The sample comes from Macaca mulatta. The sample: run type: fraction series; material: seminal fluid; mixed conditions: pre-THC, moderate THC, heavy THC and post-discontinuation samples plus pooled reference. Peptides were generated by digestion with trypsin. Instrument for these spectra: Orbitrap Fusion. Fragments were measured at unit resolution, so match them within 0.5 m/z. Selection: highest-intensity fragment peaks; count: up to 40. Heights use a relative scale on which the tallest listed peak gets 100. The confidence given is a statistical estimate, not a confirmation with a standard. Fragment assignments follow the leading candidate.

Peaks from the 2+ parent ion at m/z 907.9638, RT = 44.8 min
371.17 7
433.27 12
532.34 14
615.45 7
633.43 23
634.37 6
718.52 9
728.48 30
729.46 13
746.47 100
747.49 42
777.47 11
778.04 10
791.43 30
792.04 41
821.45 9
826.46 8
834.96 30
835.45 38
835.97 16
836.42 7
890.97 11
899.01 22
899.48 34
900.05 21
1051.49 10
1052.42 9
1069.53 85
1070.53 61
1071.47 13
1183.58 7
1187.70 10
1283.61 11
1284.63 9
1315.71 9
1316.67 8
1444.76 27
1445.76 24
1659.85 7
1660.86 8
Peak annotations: 371.17 = y3; 1069.53 = y9; 1283.61 = y11; 433.27 = b1; 532.34 = b2; 633.43 = b3; 746.47 = b4; 1187.70 = b8; 1315.71 = b9; 1444.76 = b10; 791.43 = b11++; 834.96 = b12++; 1051.49 = y9-H2O; 615.45 = b3-H2O; 728.48 = b4-H2O; 826.46 = b5-NH3; 718.52 = a4; 899.01 = precursor-H2O++; 634.37 = b3 13C; 747.49 = b4 13C; 1070.53 = y9 13C; 1284.63 = y11 13C; 1316.67 = b9 13C; 1445.76 = b10 13C
Proposed peptides:
  [+304.2071]-QVTIPSQEQEHSQ (prob. 99%)
Mass error: -0.0 ppm
Intensity explained: 70%
Backbone bonds with an ion: 9 of 12
Measured neutral mass: 1813.913 Da
Termini: one end was not made by the enzyme
Order not shown by the fragments: P5-E8